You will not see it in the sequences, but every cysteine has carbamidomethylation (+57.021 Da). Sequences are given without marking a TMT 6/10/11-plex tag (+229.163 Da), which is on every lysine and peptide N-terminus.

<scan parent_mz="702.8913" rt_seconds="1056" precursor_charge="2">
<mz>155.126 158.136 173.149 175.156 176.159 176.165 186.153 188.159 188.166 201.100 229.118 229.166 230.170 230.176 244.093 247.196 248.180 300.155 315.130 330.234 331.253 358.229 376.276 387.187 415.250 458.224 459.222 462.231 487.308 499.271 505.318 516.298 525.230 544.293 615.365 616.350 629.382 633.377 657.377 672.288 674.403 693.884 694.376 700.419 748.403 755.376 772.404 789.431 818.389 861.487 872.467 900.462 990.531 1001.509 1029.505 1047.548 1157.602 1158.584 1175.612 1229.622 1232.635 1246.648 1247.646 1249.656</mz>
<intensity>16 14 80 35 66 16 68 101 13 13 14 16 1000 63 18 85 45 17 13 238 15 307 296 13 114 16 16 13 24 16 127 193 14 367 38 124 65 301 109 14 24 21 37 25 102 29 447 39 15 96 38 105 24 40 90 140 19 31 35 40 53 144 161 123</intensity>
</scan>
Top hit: QGELDQEK (firm, 99%)
Modifications: only the fixed ones | Precursor error: +1.3 ppm | Bonds covered: 7 of 7 | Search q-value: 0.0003 | Observed mass: 1403.768 Da | Stretches of unproven order: none
Matched peaks: internal LD at 229.118, intact tag at 230.170, internal DQ at 244.093, internal GEL at 300.155, a1+ at 330.234, b1+ at 358.229, y1+ at 376.276, b2+ at 415.250, y2-H2O+ at 487.308, y2+ at 505.318, a3+ at 516.298, b3+ at 544.293, y3-H2O+ at 615.365, y3-NH3+ at 616.350, a4+ at 629.382, y3+ at 633.377, b4+ at 657.377, p-H2O++ at 693.884, p-NH3++ at 694.376, y4+ at 748.403, b5-NH3+ at 755.376, b5+ at 772.404, y5+ at 861.487, a6+ at 872.467, b6+ at 900.462, y6+ at 990.531, a7+ at 1001.509, b7+ at 1029.505, y7+ at 1047.548

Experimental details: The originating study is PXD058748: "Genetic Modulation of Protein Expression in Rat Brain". The analysed material came from Rattus norvegicus. The sample: material: whole brain. Digestion was done with trypsin. For these measurements the instrument was Orbitrap Fusion and fragmentation was done by HCD.